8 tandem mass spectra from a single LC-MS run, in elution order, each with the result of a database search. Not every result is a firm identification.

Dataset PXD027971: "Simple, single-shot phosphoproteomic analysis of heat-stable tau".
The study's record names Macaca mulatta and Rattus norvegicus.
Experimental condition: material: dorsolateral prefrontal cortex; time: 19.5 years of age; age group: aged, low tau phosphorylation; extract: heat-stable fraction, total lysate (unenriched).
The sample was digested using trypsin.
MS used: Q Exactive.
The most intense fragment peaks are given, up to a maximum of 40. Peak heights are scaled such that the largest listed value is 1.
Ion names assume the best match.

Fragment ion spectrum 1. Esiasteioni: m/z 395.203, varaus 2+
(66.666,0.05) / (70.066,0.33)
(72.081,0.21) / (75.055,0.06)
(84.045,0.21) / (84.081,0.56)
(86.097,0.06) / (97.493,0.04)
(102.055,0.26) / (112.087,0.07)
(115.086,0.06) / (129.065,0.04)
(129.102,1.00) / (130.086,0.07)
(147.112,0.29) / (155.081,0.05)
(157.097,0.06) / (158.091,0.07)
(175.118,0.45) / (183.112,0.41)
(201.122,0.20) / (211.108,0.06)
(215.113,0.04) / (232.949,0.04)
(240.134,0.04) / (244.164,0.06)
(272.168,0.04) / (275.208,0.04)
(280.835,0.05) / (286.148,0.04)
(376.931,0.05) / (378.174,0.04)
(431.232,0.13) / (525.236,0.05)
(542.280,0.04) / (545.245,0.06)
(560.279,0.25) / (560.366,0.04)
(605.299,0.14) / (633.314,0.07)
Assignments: -
Best hit: none found

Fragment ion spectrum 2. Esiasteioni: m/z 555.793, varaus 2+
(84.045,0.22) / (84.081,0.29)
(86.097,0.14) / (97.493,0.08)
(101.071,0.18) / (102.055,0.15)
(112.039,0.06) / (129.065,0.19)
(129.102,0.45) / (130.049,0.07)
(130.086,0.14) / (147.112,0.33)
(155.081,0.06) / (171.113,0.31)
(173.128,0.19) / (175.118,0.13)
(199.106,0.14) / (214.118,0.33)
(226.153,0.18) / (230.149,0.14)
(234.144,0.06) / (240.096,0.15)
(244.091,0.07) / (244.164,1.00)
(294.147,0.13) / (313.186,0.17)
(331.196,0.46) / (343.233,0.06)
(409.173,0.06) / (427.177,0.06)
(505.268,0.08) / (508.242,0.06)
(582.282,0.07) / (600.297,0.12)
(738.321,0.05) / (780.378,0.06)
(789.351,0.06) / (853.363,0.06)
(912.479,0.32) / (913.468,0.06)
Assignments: 147.112 (y1), 234.144 (y2), 331.196 (y3), 600.297 (y6), 912.479 (y9), 505.268 (y10++), 199.106 (b2), 129.102 (y1-H2O), 130.086 (y1-NH3), 313.186 (y3-H2O), 582.282 (y6-H2O), 171.113 (a2), 84.081 (Imm-K-NH3)
Best hit: TPPKSPGDPSK - secure, 99%

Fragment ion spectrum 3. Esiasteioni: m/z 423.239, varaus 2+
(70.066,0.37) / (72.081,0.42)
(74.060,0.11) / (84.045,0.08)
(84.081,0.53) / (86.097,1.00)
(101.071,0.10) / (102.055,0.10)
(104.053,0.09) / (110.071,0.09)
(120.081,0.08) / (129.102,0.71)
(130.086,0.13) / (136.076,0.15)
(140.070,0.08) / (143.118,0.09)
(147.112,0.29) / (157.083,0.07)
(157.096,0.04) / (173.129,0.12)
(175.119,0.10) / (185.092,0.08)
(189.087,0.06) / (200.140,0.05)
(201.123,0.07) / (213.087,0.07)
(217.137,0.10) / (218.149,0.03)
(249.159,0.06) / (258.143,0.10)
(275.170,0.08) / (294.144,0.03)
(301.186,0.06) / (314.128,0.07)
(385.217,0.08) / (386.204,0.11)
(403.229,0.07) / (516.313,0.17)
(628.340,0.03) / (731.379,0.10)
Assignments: -
Best hit: no reliable match

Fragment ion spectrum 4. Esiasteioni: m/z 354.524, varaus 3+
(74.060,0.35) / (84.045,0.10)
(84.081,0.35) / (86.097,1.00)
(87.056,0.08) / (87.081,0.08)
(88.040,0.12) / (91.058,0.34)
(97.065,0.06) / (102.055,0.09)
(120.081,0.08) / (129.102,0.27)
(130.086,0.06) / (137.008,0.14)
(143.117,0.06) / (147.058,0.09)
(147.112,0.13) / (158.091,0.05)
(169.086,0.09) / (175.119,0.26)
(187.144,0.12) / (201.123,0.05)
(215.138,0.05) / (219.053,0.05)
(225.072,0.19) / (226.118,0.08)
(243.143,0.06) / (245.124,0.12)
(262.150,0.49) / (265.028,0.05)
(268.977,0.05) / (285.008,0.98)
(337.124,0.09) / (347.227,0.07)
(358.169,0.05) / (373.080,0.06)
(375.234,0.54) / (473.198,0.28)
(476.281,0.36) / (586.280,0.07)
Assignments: 175.119 (y1), 262.150 (y2), 375.234 (y3), 476.281 (y4), 243.143 (b2), 358.169 (b3), 473.198 (b4), 586.280 (b5), 158.091 (y1-NH3), 245.124 (y2-NH3), 226.118 (b2-NH3), 87.056 (a1), 187.144 (int LT-CO), 201.123 (int LS), 215.138 (int LT), 74.060 (Imm-T), 84.081 (Imm-K-NH3), 86.097 (Imm-L/I), 88.040 (Imm-D)
Best hit: NKDDLTLSR - secure, 99%

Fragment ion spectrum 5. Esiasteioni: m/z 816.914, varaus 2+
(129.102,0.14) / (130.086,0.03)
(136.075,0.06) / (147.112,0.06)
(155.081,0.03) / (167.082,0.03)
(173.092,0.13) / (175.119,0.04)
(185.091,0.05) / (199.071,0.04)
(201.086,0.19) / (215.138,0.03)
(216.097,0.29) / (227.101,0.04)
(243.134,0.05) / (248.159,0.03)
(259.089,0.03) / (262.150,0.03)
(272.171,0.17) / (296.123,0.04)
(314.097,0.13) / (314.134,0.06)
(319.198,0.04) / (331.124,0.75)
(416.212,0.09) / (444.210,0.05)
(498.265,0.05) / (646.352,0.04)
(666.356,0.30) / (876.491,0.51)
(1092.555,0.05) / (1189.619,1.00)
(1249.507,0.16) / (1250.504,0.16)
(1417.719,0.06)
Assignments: 175.119 (y1), 272.171 (y2), 498.265 (y4), 666.356 (y6), 876.491 (y8), 1092.555 (y10), 1189.619 (y11), 1417.719 (y13), 216.097 (b2), 331.124 (b3), 444.210 (b4), 199.071 (b2-NH3), 314.097 (b3-NH3), 416.212 (a4), 167.082 (int PS-H2O), 185.091 (int PS), 227.101 (int EP), 296.123 (int PSE-H2O), 314.134 (int PSE)
Best hit: SQDLPSEPLPAPEPR - secure, 99%

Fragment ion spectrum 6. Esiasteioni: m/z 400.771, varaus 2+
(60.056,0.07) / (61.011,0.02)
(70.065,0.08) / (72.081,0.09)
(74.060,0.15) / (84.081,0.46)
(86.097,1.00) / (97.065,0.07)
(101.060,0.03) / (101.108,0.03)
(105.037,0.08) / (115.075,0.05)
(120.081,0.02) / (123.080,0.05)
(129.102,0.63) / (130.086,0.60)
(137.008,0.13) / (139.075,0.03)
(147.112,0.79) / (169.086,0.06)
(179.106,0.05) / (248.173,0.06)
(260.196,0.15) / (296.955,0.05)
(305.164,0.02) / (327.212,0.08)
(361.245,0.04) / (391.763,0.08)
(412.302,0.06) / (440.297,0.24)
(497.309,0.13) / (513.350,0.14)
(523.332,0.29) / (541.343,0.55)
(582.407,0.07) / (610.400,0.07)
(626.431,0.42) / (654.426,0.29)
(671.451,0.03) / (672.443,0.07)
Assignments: 147.112 (y1), 260.196 (y2), 361.245 (y3), 327.212 (b3), 440.297 (b4), 541.343 (b5), 654.426 (b6), 129.102 (y1-H2O), 130.086 (y1-NH3), 523.332 (b5-H2O), 412.302 (a4), 513.350 (a5), 626.431 (a6), 391.763 (p-H2O++), 74.060 (Imm-T), 84.081 (Imm-K-NH3), 86.097 (Imm-L/I), 101.108 (Imm-K)
Best hit: RGILTLK - uncertain, 45%

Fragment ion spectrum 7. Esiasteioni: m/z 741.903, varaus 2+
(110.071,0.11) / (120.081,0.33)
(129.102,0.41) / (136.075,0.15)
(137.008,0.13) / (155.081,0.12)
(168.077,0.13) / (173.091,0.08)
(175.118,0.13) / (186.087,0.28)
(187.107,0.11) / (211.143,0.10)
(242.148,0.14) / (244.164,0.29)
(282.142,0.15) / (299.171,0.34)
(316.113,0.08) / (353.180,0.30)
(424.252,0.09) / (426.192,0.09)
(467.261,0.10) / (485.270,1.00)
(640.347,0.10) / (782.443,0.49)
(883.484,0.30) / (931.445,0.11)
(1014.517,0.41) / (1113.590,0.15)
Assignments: 244.164 (y2), 485.270 (y5), 782.443 (y8), 883.484 (y9), 1014.517 (y10), 1113.590 (y11), 186.087 (b2), 299.171 (b3), 129.102 (y1-H2O), 467.261 (y5-H2O), 640.347 (y13-H2O++), 168.077 (b2-H2O), 282.142 (b3-NH3), 353.180 (b4-NH3), 155.081 (int PG), 242.148 (int GIA)
Best hit: QGIAVMTPTVPGSPK - secure, 99%

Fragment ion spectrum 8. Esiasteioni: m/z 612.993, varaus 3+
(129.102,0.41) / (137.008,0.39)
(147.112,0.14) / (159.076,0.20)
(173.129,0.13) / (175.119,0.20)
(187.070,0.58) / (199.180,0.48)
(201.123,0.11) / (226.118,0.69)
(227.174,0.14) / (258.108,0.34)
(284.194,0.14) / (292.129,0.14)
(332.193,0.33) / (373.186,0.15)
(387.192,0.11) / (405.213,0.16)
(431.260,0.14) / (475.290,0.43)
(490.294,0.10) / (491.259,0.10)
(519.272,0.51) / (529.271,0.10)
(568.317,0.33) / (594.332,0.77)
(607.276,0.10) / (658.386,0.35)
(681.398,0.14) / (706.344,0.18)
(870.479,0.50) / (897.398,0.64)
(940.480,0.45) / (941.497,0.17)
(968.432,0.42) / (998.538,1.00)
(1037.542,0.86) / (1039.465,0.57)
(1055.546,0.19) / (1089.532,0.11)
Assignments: 147.112 (y1), 332.193 (y3), 431.260 (y4), 568.317 (y5), 681.398 (y6), 940.480 (y9), 1037.542 (y10), 519.272 (y10++), 129.102 (y1-H2O), 201.123 (y2-NH3), 226.118 (int APG), 373.186 (int PQF), 529.271 (int PQFGV)
Best hit: LPQFGVSAPGSDLHVNAK - probable, 90%